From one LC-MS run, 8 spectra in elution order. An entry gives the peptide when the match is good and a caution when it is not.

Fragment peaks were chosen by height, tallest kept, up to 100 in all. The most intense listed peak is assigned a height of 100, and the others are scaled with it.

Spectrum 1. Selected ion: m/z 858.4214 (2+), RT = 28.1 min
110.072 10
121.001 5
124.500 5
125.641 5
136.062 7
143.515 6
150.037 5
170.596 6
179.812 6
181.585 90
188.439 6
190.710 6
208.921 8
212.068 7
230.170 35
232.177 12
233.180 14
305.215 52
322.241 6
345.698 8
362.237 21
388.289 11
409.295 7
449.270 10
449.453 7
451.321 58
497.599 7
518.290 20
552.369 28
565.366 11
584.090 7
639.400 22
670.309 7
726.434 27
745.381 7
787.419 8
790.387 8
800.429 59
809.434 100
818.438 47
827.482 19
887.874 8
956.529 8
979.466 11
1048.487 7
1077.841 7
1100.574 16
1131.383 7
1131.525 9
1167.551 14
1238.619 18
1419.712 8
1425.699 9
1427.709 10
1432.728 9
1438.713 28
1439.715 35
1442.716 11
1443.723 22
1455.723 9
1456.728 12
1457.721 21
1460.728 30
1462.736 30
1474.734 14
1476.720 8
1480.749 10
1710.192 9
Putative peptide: (tmtpro)-GSS(ph)GSETSSTK(tmtpro) (confidence 95%)
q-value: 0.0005
Assignments: 305.215 (cleaved tag), 362.237 (b_1), 449.270 (b_2), 451.321 (y_1), 518.290 (b_3-H3PO4), 552.369 (y_2), 639.400 (y_3), 726.434 (y_4), 809.434 (parent-H3PO4^2), 827.482 (y_5), 956.529 (y_6), 979.466 (b_8-H3PO4), 1100.574 (y_8), 1167.551 (b_10-H3PO4)

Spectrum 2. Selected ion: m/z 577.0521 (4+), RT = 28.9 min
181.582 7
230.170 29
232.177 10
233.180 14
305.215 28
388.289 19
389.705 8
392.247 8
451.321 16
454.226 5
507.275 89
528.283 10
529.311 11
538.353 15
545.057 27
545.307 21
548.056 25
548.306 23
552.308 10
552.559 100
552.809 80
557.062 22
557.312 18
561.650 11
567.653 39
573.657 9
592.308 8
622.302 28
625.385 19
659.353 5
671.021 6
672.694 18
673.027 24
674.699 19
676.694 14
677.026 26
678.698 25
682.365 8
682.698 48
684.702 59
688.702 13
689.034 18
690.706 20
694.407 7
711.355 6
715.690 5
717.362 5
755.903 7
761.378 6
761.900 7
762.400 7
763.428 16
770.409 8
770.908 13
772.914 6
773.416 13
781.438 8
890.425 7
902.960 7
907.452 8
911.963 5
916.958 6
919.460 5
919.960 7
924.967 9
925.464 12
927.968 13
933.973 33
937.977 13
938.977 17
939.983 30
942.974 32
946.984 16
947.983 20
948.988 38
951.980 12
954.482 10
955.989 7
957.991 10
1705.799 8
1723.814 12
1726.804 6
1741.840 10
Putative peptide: (tmtpro)-SDDRESK(tmtpro)SS(ph)SSK(tmtpro) (confidence 65%); or (tmtpro)-SDDRESK(tmtpro)S(ph)SSSK(tmtpro) (confidence 25%); or (tmtpro)-SDDRES(ph)K(tmtpro)SSSSK(tmtpro) (confidence 5%)
The peaks do not settle the modification site.
Assignments, assuming the first: 305.215 (cleaved tag), 389.705 (b_4^2), 392.247 (b_1), 451.321 (y_1), 454.226 (b_5^2), 507.275 (b_2), 538.353 (y_2), 552.559 (parent-H3PO4^4), 552.809 (parent-H3PO4^4 isotope), 622.302 (b_3), 625.385 (y_3), 694.407 (y_4-H3PO4), 761.378 (b_4-NH3), 781.438 (y_5-H3PO4), 890.425 (b_5-NH3), 907.452 (b_5)

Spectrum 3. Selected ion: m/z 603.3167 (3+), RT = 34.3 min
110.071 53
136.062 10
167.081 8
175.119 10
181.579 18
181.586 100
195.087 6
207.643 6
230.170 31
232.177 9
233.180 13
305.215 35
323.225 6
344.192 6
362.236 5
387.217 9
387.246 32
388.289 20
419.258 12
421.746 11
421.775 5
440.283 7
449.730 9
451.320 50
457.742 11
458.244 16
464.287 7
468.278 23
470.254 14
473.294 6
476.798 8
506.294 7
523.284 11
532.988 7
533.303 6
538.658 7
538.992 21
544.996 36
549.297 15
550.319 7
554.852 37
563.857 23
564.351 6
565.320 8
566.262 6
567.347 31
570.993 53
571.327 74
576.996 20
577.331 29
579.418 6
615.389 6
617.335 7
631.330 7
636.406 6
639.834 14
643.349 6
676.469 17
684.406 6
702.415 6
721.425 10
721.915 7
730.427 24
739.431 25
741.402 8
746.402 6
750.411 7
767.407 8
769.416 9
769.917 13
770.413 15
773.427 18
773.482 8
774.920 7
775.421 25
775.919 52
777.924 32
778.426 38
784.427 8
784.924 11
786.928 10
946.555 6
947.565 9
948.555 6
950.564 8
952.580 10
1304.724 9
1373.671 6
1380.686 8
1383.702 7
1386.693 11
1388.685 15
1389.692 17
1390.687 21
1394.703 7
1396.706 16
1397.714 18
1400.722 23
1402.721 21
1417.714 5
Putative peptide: (tmtpro)-NSHDRLS(ph)YK(tmtpro) (confidence 55%); or (tmtpro)-NSHDRLSY(ph)K(tmtpro) (confidence 35%)
The peaks do not settle the modification site.
Assignments, assuming the first: 110.071 (immonium H), 305.215 (cleaved tag), 419.258 (b_1), 451.320 (y_1), 457.742 (b_5^2), 476.798 (y_5-H3PO4^2), 506.294 (b_2), 643.349 (b_3), 1389.692 (y_8), 1390.687 (y_8 isotope)

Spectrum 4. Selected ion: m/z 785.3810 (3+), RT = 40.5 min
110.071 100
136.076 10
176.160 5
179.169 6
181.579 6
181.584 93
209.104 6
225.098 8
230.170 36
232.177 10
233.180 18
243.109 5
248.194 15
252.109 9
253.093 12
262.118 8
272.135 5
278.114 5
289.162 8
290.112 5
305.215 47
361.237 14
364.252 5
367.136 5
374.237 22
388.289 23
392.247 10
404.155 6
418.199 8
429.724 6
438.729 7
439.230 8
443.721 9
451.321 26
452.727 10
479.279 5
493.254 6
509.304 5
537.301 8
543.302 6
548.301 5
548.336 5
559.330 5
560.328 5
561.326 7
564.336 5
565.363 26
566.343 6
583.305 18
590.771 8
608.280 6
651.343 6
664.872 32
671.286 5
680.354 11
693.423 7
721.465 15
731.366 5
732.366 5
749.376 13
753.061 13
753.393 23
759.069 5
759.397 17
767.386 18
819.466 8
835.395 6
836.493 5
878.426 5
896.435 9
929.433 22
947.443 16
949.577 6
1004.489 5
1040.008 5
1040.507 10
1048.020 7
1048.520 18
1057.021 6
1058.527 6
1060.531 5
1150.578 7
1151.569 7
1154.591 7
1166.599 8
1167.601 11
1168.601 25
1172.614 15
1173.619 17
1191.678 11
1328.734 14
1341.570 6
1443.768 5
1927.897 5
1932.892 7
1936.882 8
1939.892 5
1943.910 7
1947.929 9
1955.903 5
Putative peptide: (tmtpro)-SSSNS(ph)HVESNTFQNK(tmtpro) (confidence 65%); or (tmtpro)-SSSNSHVES(ph)NTFQNK(tmtpro) (confidence 15%); or (tmtpro)-SSSNSHVESNT(ph)FQNK(tmtpro) (confidence 15%)
The peaks do not settle the modification site.
Assignments, assuming the first: 110.071 (immonium H), 305.215 (cleaved tag), 364.252 (a_1), 392.247 (b_1), 443.721 (b_6-H3PO4^2), 451.321 (y_1), 479.279 (b_2), 493.254 (b_7-H3PO4^2), 548.301 (b_3-H2O), 548.336 (y_2-NH3), 565.363 (y_2), 680.354 (b_4), 693.423 (y_3), 749.376 (b_5-H3PO4), 929.433 (y_13-H2O^2)

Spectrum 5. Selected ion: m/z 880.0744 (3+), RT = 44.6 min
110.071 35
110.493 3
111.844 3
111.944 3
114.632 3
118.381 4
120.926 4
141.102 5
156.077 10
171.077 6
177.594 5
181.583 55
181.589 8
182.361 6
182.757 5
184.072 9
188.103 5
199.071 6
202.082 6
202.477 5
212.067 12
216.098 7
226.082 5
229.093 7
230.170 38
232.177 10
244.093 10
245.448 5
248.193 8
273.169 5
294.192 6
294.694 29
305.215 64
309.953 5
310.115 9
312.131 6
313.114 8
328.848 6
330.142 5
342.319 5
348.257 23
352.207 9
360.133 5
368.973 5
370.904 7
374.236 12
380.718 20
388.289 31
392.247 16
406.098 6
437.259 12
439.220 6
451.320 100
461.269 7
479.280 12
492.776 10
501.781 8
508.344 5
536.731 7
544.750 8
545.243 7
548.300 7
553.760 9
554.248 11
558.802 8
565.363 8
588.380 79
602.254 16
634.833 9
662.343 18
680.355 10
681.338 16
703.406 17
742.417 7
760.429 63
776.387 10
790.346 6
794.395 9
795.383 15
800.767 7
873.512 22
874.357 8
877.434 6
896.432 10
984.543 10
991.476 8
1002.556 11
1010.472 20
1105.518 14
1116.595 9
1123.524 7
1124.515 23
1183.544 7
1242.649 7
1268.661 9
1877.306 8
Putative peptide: (tmtpro)-SSSNNT(ph)NNMTSNEIGDHK(tmtpro) (confidence 65%); or (tmtpro)-SSS(ph)NNTNNMTSNEIGDHK(tmtpro) (confidence 30%)
The peaks do not settle the modification site.
Assignments, assuming the first: 110.071 (immonium H), 184.072 (SN-H2O internal), 202.082 (SN internal), 216.098 (NE-CO internal), 226.082 (NE-H2O internal), 229.093 (NN internal), 244.093 (NE internal), 294.694 (y_2^2), 305.215 (cleaved tag), 310.115 (GDH internal), 352.207 (y_3^2), 360.133 (NNM internal), 380.718 (y_4^2), 392.247 (b_1), 437.259 (y_5^2), 451.320 (y_1), 461.269 (b_2-H2O), 479.280 (b_2), 492.776 (y_6-H2O^2), 501.781 (y_6^2), 548.300 (b_3-H2O), 558.802 (y_7^2), 588.380 (y_2), 662.343 (b_4-H2O), 680.355 (b_4), 703.406 (y_3), 742.417 (y_4-H2O), 760.429 (y_4), 776.387 (b_5-H2O), 794.395 (b_5), 873.512 (y_5), 877.434 (b_6-H3PO4), 984.543 (y_6-H2O), 991.476 (b_7-H3PO4), 1002.556 (y_6), 1105.518 (b_8-H3PO4), 1116.595 (y_7)

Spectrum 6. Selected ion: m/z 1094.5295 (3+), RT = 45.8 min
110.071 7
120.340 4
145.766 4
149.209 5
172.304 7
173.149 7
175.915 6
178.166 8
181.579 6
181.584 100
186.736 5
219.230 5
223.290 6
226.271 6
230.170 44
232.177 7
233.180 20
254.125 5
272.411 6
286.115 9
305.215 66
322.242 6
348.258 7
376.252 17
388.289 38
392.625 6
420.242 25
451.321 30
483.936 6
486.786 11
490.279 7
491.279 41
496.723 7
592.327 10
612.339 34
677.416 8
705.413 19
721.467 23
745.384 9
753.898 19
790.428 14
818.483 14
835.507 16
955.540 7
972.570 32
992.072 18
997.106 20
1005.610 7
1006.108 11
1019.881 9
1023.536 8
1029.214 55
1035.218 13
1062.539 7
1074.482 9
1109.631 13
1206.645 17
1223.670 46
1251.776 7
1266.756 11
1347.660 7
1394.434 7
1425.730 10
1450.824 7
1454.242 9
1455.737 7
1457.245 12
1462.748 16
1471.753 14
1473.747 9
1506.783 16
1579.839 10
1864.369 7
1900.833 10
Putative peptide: (tmtpro)-ADTLK(tmtpro)EES(ph)DVS(ph)DNHHNNRK(tmtpro) (confidence 99%)
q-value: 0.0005
Assignments: 110.071 (immonium H), 305.215 (cleaved tag), 348.258 (a_1), 376.252 (b_1), 451.321 (y_1), 486.786 (y_5^2), 491.279 (b_2), 592.327 (b_3), 612.339 (y_7^2), 677.416 (a_4), 705.413 (b_4), 721.467 (y_3), 753.898 (y_10-H3PO4^2), 790.428 (b_9-H3PO4^2), 818.483 (y_4-NH3), 835.507 (y_4), 955.540 (y_5-NH3), 972.570 (y_5), 1109.631 (y_6), 1206.645 (y_7-NH3), 1223.670 (y_7), 1266.756 (b_6), 1506.783 (y_10-H3PO4), 1579.839 (b_9-H3PO4)

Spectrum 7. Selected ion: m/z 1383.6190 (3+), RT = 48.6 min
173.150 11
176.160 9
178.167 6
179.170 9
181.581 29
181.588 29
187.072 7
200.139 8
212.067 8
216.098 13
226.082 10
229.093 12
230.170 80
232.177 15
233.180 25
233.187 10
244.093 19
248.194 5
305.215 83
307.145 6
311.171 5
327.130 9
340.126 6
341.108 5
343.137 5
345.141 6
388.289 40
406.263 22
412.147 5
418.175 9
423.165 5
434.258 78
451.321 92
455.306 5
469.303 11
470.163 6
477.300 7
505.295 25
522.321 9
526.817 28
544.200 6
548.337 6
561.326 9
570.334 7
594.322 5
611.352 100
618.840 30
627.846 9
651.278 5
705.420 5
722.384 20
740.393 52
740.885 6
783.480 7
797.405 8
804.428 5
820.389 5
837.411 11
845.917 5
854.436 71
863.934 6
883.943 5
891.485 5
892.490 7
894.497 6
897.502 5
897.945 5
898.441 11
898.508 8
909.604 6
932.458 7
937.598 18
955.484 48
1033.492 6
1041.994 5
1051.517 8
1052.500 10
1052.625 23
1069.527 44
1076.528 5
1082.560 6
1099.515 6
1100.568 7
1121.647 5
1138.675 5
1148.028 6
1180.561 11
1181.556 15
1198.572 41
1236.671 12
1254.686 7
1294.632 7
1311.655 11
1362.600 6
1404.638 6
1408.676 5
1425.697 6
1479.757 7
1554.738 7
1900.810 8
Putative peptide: (tmtpro)-EAK(tmtpro)DS(ph)DENNNSSSNNNGEENIENTNEC(cam)K(tmtpro) (confidence 75%); or (tmtpro)-EAK(tmtpro)DSDENNNS(ph)SSNNNGEENIENTNEC(cam)K(tmtpro) (confidence 15%)
The peaks do not settle the modification site.
Assignments, assuming the first: 187.072 (GE internal), 216.098 (NT internal), 226.082 (EN-H2O internal), 229.093 (NN internal), 244.093 (EN internal), 305.215 (cleaved tag), 327.130 (ENT-H2O internal), 343.137 (NNN internal), 345.141 (ENT internal), 406.263 (a_1), 434.258 (b_1), 451.321 (y_1), 469.303 (b_3^2), 477.300 (a_2), 505.295 (b_2), 526.817 (b_4^2), 548.337 (K(tmtpro)D internal), 561.326 (b_5-H3PO4^2), 594.322 (y_2-NH3), 611.352 (y_2), 618.840 (b_6-H3PO4^2), 722.384 (y_3-H2O), 740.393 (y_3), 797.405 (b_9-H3PO4^2), 837.411 (y_4-NH3), 854.436 (y_4), 897.945 (b_11-H3PO4^2), 909.604 (a_3), 937.598 (b_3), 955.484 (y_5), 1041.994 (b_14-H3PO4^2), 1051.517 (y_6-H2O), 1052.500 (y_6-NH3), 1052.625 (b_4), 1069.527 (y_6), 1121.647 (b_5-H3PO4), 1180.561 (y_7-H2O), 1181.556 (y_7-H2O isotope), 1198.572 (y_7), 1236.671 (b_6-H3PO4), 1294.632 (y_8-NH3), 1311.655 (y_8), 1408.676 (y_9-NH3), 1425.697 (y_9), 1479.757 (b_8-H3PO4), 1554.738 (y_10)

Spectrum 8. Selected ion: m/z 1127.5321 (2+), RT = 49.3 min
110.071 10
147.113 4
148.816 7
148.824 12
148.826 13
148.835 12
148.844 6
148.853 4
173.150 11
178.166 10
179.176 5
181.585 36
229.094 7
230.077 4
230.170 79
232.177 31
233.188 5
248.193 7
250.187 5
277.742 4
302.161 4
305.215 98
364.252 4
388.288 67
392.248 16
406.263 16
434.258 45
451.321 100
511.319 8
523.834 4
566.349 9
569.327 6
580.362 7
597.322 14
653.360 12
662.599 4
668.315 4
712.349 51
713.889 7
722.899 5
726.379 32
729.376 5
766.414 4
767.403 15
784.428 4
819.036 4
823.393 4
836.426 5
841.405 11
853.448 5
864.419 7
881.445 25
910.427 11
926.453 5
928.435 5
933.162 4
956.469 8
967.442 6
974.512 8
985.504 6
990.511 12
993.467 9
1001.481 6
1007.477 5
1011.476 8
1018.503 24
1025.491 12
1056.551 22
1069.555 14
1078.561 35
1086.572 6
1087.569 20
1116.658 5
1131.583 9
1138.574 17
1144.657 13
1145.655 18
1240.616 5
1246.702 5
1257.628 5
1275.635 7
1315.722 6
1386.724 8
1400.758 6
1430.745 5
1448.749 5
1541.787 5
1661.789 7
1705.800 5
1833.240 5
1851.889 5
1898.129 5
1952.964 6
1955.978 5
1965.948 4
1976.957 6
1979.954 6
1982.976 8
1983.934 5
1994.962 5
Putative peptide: (tmtpro)-SFNNNHLS(ph)SC(cam)EEK(tmtpro) (confidence 98%)
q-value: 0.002
Assignments: 110.071 (immonium H), 305.215 (cleaved tag), 364.252 (a_1), 392.248 (b_1), 451.321 (y_1), 511.319 (a_2), 580.362 (y_2), 653.360 (b_3), 767.403 (b_4), 853.448 (a_5), 864.419 (b_5-NH3), 881.445 (b_5), 956.469 (y_5), 990.511 (a_6), 1001.481 (b_6-NH3), 1018.503 (b_6), 1025.491 (y_6-H3PO4), 1131.583 (b_7), 1138.574 (y_7-H3PO4), 1275.635 (y_8-H3PO4)

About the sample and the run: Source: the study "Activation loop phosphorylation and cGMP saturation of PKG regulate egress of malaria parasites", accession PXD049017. The sample was sourced from Plasmodium falciparum 3D7. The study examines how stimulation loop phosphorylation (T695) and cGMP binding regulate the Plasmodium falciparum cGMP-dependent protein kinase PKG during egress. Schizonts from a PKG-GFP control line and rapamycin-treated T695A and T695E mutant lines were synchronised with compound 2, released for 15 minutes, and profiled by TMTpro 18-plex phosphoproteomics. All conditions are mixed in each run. The digesting enzyme was trypsin. Setup: Orbitrap Eclipse, HCD.